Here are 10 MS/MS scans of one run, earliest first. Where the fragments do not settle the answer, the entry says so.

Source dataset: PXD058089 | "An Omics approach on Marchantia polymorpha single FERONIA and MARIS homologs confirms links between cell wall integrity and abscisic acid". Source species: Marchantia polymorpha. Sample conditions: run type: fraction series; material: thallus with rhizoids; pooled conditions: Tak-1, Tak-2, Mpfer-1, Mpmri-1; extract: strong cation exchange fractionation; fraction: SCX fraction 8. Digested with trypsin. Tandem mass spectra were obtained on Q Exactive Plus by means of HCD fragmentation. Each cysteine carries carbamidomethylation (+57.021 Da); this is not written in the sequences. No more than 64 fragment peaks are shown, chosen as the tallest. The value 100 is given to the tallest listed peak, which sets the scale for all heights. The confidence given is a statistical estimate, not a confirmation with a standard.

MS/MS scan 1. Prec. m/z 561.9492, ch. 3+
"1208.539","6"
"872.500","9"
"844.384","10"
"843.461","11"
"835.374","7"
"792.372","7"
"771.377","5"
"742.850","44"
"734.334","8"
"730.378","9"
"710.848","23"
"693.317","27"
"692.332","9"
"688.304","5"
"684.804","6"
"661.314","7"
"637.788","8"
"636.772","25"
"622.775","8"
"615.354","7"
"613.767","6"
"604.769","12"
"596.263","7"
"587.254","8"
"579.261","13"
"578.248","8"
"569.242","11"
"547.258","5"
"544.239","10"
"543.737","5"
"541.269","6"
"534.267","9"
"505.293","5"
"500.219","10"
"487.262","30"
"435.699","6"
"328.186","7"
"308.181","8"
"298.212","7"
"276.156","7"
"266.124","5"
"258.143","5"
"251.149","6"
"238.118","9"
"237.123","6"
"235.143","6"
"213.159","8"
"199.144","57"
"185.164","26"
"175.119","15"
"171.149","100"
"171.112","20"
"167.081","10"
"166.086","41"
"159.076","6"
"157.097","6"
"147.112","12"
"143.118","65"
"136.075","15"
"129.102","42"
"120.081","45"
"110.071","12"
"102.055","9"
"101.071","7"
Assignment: VVVIDANHFM(ox)HQEK isolated at M+1, probability 99%
Modified residues: oxidation on M10 | Chemical formula: C74H115N21O22S | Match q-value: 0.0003 | Precursor neutral mass: 1682.826 Da (M+1 peak)
Fragment matches: {"101.07": "immonium Q", "102.06": "immonium E", "110.07": "immonium H", "120.08": "immonium F", "129.10": "y1-H2O", "147.11": "y1", "171.15": "a2", "185.16": "int(VI-CO)", "199.14": "b2", "213.16": "int(VI)", "258.14": "y2-H2O", "266.12": "int(HQ)", "276.16": "y2", "298.21": "b3", "328.19": "int(VID)", "541.27": "y4", "543.74": "y8^2", "544.24": "y8^2 isotope", "547.26": "y9-CH4SO^2", "579.26": "y9^2", "604.77": "y10-CH4SO^2", "636.77": "y10^2", "661.31": "y11-CH4SO^2", "684.80": "y11-NH3^2", "688.30": "y5", "693.32": "y11^2", "710.85": "y12-CH4SO^2", "734.33": "y12-NH3^2", "742.85": "y12^2", "771.38": "y6-CH4SO", "792.37": "y13^2", "835.37": "y6", "1208.54": "y10-CH4SO"}

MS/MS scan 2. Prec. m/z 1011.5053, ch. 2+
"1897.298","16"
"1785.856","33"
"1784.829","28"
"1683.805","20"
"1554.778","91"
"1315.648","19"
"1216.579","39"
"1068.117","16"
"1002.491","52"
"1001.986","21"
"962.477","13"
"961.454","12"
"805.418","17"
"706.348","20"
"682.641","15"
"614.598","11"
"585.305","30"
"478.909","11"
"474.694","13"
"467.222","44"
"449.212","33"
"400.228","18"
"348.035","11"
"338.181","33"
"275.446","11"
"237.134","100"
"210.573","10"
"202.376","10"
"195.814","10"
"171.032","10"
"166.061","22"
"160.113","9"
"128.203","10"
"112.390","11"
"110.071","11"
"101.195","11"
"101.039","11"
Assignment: VHTEPAAVSLSSAADNAPQR isolated at M+1, probability 90%
Modified residues: none | Chemical formula: C84H137N27O31 | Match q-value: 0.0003 | Precursor neutral mass: 2020.996 Da (M+1 peak)
Fragment matches: {"110.07": "immonium H", "237.13": "b2", "338.18": "b3", "400.23": "y3", "449.21": "b4-H2O", "467.22": "b4", "585.31": "y5", "706.35": "b7", "805.42": "b8", "961.45": "y19^2", "1001.99": "precursor-H2O^2", "1002.49": "precursor-NH3^2", "1216.58": "y12", "1315.65": "y13", "1554.78": "y16", "1683.81": "y17"}

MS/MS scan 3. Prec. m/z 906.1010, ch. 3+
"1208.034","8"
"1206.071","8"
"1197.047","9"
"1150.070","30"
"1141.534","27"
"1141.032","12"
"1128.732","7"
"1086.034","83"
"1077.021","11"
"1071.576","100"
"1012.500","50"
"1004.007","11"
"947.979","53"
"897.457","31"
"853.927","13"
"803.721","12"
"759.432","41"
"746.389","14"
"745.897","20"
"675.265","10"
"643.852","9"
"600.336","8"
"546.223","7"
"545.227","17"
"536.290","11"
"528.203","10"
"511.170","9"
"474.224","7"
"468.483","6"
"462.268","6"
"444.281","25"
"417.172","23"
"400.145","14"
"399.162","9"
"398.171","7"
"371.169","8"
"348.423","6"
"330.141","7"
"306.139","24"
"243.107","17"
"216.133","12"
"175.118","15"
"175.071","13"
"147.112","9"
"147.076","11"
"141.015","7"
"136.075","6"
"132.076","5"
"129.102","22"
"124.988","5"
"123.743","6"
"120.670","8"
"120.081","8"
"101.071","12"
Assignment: SSNQQFETSTDGFSKPSQPSLLSSR isolated at M+1, probability 99%
Modified residues: none | Chemical formula: C114H179N33O44 | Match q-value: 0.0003 | Precursor neutral mass: 2715.281 Da (M+1 peak)
Fragment matches: {"101.07": "immonium Q", "120.08": "immonium F", "147.08": "a2", "175.07": "b2", "175.12": "y1", "216.13": "int(SK)", "243.11": "int(NQ)", "330.14": "int(SNQ)", "371.17": "int(NQQ)", "399.16": "b4-H2O", "400.15": "b4-NH3", "417.17": "b4", "462.27": "y4", "528.20": "b5-NH3", "536.29": "y10^2", "545.23": "b5", "600.34": "y11^2", "643.85": "y12^2", "675.27": "b6-NH3", "745.90": "y14^2", "759.43": "y7", "853.93": "y16^2", "897.46": "y17^2", "947.98": "y18^2", "1012.50": "y19^2", "1071.58": "y10", "1077.02": "y20-H2O^2", "1086.03": "y20^2", "1141.53": "y21-NH3^2", "1150.07": "y21^2"}

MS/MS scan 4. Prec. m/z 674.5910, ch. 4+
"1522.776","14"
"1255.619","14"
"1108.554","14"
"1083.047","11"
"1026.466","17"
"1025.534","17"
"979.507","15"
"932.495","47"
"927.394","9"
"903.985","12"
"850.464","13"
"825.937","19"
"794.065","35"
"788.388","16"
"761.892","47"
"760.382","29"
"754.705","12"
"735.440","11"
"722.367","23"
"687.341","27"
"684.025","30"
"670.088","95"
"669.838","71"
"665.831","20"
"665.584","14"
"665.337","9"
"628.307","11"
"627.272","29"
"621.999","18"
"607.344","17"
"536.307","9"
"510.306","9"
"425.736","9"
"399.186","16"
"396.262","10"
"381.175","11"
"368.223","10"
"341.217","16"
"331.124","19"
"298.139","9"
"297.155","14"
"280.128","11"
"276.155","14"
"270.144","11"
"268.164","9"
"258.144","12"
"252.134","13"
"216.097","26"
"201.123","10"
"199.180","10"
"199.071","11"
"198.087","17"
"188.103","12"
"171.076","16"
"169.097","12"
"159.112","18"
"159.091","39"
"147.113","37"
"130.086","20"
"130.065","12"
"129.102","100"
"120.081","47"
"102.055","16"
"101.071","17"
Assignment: QSVTNDWGGVKPAVFEEDKAFLEK isolated at M+1, probability 99%
Modified residues: none | Chemical formula: C122H184N30O39 | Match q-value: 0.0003 | Precursor neutral mass: 2694.335 Da (M+1 peak)
Fragment matches: {"101.07": "a1", "102.06": "immonium E", "120.08": "immonium F", "129.10": "y1-H2O", "130.09": "y1-NH3", "147.11": "y1", "159.09": "immonium W", "169.10": "int(PA)", "188.10": "a2", "198.09": "b2-H2O", "199.07": "b2-NH3", "201.12": "int(VT)", "216.10": "b2", "258.14": "y2-H2O", "268.16": "int(PAV)", "276.16": "y2", "297.16": "b3-H2O", "298.14": "b3-NH3", "331.12": "int(TND)", "368.22": "y6^2", "396.26": "int(VKPA)", "399.19": "b4-NH3", "425.74": "y7^2", "536.31": "y4", "607.34": "y5", "622.00": "y17^3", "627.27": "b6-H2O", "628.31": "y10^2", "669.84": "precursor-H2O^4", "670.09": "precursor-NH3^4", "684.03": "y18^3", "722.37": "y19^3", "735.44": "y6", "760.38": "y20^3", "761.89": "y13^2", "794.07": "y21^3", "825.94": "y14^2", "850.46": "y7", "903.99": "y16^2", "927.39": "b9-H2O", "932.50": "y17^2", "979.51": "y8", "1025.53": "y18^2", "1026.47": "b10-H2O", "1083.05": "y19^2", "1108.55": "y9", "1255.62": "y10", "1522.78": "y13"}

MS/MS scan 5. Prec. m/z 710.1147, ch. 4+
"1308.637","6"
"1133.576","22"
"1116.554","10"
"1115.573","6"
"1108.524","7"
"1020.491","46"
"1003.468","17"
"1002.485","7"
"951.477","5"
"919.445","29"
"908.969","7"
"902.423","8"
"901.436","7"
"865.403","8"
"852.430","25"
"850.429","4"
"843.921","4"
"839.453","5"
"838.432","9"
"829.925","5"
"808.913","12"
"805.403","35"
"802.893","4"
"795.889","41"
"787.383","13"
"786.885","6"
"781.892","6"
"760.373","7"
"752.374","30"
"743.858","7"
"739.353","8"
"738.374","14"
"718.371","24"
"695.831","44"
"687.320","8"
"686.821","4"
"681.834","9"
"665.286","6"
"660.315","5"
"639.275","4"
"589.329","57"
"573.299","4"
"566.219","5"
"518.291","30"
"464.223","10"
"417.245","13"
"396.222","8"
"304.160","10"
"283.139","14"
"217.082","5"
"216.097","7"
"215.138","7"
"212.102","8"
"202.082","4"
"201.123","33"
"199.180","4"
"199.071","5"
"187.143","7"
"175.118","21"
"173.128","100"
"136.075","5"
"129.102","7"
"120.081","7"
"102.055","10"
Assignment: SLPDSHEVSKDLPNAIITNSEATLER isolated at M+1, probability 99%
Modified residues: none | Chemical formula: C120H198N34O45 | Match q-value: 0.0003 | Precursor neutral mass: 2836.430 Da (M+1 peak)
Fragment matches: {"102.06": "immonium E", "173.13": "a2", "175.12": "y1", "187.14": "int(IT-CO)", "199.07": "int(SE-H2O)", "201.12": "b2", "202.08": "int(NS)", "212.10": "int(PN)", "215.14": "int(IT)", "216.10": "int(TN)", "217.08": "int(SE)", "283.14": "int(PNA)", "304.16": "y2", "396.22": "int(LPNA)", "417.25": "y3", "518.29": "y4", "566.22": "int(PDSHE)", "589.33": "y5", "665.29": "int(PDSHEV)", "718.37": "y6", "760.37": "b14^2", "786.89": "b15-H2O^2", "787.38": "b15-H2O^2 isotope", "795.89": "b15^2", "805.40": "y7", "843.92": "b16-NH3^2", "852.43": "b16^2", "865.40": "b8", "901.44": "y8-H2O", "902.42": "y8-NH3", "908.97": "b17^2", "919.45": "y8", "1002.49": "y9-H2O", "1003.47": "y9-NH3", "1020.49": "y9", "1115.57": "y10-H2O", "1116.55": "y10-NH3", "1133.58": "y10", "1308.64": "b12"}

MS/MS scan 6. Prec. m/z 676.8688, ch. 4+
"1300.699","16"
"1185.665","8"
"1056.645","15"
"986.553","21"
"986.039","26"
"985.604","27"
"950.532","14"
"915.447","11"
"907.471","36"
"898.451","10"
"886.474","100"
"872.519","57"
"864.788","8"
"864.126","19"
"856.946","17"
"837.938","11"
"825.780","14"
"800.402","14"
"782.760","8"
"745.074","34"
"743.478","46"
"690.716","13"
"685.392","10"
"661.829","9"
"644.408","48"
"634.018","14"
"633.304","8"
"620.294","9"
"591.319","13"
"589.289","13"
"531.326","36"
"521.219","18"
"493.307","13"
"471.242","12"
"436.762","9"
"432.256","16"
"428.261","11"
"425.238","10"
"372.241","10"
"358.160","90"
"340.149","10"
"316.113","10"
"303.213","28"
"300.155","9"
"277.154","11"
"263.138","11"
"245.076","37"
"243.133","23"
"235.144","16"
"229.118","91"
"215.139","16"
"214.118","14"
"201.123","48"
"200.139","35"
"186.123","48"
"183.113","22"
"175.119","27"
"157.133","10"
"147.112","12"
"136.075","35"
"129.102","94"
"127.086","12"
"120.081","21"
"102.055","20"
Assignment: LDELYVAKPSTSVDEALEVLVEKR isolated at M+1, probability 99%
Modified residues: none | Chemical formula: C120H199N29O41 | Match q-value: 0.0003 | Precursor neutral mass: 2703.446 Da (M+1 peak)
Fragment matches: {"102.06": "immonium E", "136.08": "immonium Y", "175.12": "y1", "200.14": "int(AK)", "201.12": "a2", "215.14": "int(EL-CO)", "229.12": "b2", "235.14": "int(YV-CO)", "243.13": "int(EL)", "245.08": "int(DE)", "263.14": "int(YV)", "277.15": "int(LY)", "303.21": "y2", "316.11": "int(DEA)", "340.15": "b3-H2O", "358.16": "b3", "372.24": "y6^2", "432.26": "y3", "436.76": "y7^2", "471.24": "b4", "493.31": "y8^2", "531.33": "y4", "591.32": "y16^3", "634.02": "y17^3", "644.41": "y5", "690.72": "y19^3", "743.48": "y6", "745.07": "y20^3", "782.76": "y21^3", "825.78": "y22^3", "837.94": "y15^2", "864.13": "y23^3", "872.52": "y7", "886.47": "y16^2", "907.47": "b17-H2O^2", "950.53": "y17^2", "985.60": "y8", "986.04": "y18^2", "1056.65": "y9", "1185.67": "y10", "1300.70": "y11"}

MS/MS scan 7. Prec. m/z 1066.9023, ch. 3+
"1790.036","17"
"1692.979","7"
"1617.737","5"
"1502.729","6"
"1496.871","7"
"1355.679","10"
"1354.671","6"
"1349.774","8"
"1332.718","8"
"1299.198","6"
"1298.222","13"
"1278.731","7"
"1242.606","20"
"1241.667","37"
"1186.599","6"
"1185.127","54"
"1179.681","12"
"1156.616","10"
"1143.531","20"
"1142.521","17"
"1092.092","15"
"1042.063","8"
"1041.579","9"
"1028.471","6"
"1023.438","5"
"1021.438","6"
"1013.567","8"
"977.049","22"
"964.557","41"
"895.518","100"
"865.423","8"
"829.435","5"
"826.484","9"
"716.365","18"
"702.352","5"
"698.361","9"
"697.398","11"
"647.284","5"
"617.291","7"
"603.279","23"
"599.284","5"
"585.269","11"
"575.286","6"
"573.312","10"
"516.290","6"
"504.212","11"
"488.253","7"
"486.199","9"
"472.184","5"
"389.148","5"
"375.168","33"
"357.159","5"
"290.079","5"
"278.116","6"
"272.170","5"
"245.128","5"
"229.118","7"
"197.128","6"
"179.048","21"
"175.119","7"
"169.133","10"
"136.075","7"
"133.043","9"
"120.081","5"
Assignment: VECTLILGETEYPPVFAVSKPVAPGTGIPR isolated at M+1, probability 99%
Modified residues: only the fixed ones | Chemical formula: C146H233N35O43S | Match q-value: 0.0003 | Precursor neutral mass: 3197.685 Da (M+1 peak)
Fragment matches: {"120.08": "immonium F", "133.04": "immonium C(cam)", "136.08": "immonium Y", "169.13": "int(PV-CO)", "175.12": "y1", "197.13": "int(PV)", "229.12": "b2", "272.17": "y2", "290.08": "int(EC)", "357.16": "int(CTL-H2O)", "375.17": "int(CTL)", "389.15": "b3", "472.18": "b4-H2O", "488.25": "int(CTLI)", "504.21": "int(ECTL)", "575.29": "a5", "585.27": "b5-H2O", "603.28": "b5", "697.40": "y7", "716.37": "b6", "895.52": "y18^2", "964.56": "y10", "977.05": "y19^2", "1041.58": "y20^2", "1092.09": "y21^2", "1156.62": "y22^2", "1179.68": "y12", "1185.13": "y23^2", "1241.67": "y24^2", "1298.22": "y25^2", "1692.98": "y17", "1790.04": "y18"}

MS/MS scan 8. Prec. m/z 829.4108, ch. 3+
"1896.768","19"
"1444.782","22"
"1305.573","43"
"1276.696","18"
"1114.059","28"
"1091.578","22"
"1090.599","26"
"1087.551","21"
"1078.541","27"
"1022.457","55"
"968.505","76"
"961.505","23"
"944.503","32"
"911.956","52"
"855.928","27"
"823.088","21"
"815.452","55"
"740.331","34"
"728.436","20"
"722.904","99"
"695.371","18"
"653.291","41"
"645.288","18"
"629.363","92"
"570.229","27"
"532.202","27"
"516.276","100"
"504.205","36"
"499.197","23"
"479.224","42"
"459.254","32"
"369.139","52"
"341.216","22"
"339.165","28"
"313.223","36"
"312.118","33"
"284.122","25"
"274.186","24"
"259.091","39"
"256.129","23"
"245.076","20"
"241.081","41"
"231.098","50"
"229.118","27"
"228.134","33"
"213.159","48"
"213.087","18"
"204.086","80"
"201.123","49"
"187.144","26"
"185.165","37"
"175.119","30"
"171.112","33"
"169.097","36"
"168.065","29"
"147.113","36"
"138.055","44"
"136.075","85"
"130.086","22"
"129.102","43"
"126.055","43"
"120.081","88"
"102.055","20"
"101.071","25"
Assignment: EEAGYLLDKLDM(ox)FESVLGPAGSK isolated at M+1, probability 99%
Modified residues: oxidation on M12 | Chemical formula: C110H173N25O38S | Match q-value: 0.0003 | Precursor neutral mass: 2485.211 Da (M+1 peak)
Fragment matches: {"102.06": "a1", "120.08": "immonium F", "129.10": "y1-H2O", "130.09": "y1-NH3", "136.08": "immonium Y", "147.11": "y1", "169.10": "int(PA)", "171.11": "int(LG)", "185.17": "int(VL-CO)", "201.12": "int(LD-CO)", "213.16": "int(VL)", "229.12": "int(LD)", "231.10": "a2", "241.08": "b2-H2O", "259.09": "b2", "312.12": "b3-H2O", "369.14": "b4-H2O", "459.25": "y5", "516.28": "y6", "532.20": "b5-H2O", "629.36": "y7", "645.29": "b6-H2O", "728.44": "y8", "815.45": "y9", "823.09": "precursor-H2O^3", "911.96": "y17^2", "944.50": "y10", "968.51": "y18^2", "1078.54": "y20^2", "1091.58": "y11", "1114.06": "y21^2"}

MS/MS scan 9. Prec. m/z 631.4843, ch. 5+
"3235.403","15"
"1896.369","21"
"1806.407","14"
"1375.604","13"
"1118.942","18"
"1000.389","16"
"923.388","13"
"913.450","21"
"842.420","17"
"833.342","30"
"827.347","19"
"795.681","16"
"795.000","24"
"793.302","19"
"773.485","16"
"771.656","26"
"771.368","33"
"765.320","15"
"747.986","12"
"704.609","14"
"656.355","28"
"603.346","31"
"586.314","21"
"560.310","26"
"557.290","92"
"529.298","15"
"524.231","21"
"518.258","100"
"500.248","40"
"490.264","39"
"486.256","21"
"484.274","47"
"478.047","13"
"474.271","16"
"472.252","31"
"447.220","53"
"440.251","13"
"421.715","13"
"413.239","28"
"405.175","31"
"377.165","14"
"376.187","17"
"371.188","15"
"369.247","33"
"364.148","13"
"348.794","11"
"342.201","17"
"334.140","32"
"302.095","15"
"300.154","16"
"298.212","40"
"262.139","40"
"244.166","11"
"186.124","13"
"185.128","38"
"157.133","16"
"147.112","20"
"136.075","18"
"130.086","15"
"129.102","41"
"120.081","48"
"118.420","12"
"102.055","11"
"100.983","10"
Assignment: KIEDAVDAAIQWLDHNQLAESDEFDDK plus a calcium ion in place of two protons (+37.947 Da), site not determined, probability 40%
Precursor neutral mass: 3152.385 Da
Fragment matches: {"102.06": "immonium E", "120.08": "immonium F", "129.10": "y1-H2O", "130.09": "y1-NH3", "147.11": "y1", "262.14": "y2", "371.19": "int(DAAI)", "377.17": "y3", "421.72": "b8^2", "486.26": "b4", "524.23": "y4", "529.30": "a5", "557.29": "b5", "656.36": "b6", "771.37": "b7", "793.30": "y13^2", "795.00": "y20^3", "833.34": "y21^3", "842.42": "b8", "913.45": "b9", "1000.39": "y16^2"}

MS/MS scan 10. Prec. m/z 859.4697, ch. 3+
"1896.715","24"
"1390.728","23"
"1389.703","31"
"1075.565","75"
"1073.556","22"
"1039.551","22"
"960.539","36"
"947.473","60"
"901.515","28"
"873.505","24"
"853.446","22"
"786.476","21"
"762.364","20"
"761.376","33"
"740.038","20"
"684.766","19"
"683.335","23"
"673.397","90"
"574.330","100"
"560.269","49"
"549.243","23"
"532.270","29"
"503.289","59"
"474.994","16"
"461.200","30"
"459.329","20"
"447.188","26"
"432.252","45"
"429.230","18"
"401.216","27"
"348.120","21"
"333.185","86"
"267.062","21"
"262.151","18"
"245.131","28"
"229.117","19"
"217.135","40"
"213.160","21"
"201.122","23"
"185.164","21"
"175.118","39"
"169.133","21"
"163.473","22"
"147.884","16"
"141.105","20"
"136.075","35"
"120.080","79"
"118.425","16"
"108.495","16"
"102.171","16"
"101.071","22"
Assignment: LMTDVPFGVLLSGGLDSSLVAAVASR isolated at M+1, probability 99%
Modified residues: none | Chemical formula: C114H191N29O36S | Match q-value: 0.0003 | Precursor neutral mass: 2575.387 Da (M+1 peak)
Fragment matches: {"120.08": "immonium F", "175.12": "y1", "185.16": "int(VL-CO)", "201.12": "int(LS)", "213.16": "int(VL)", "217.14": "a2", "229.12": "int(LD)", "245.13": "b2", "262.15": "y2", "333.19": "y3", "348.12": "int(MTD)", "401.22": "int(VPFG)", "432.25": "y4", "447.19": "int(MTDV)", "461.20": "b4", "503.29": "y5", "560.27": "b5", "574.33": "y6", "673.40": "y7", "786.48": "y8", "853.45": "precursor-NH3^3", "873.51": "y9", "960.54": "y10", "1073.56": "b10", "1075.57": "y11", "1389.70": "y15"}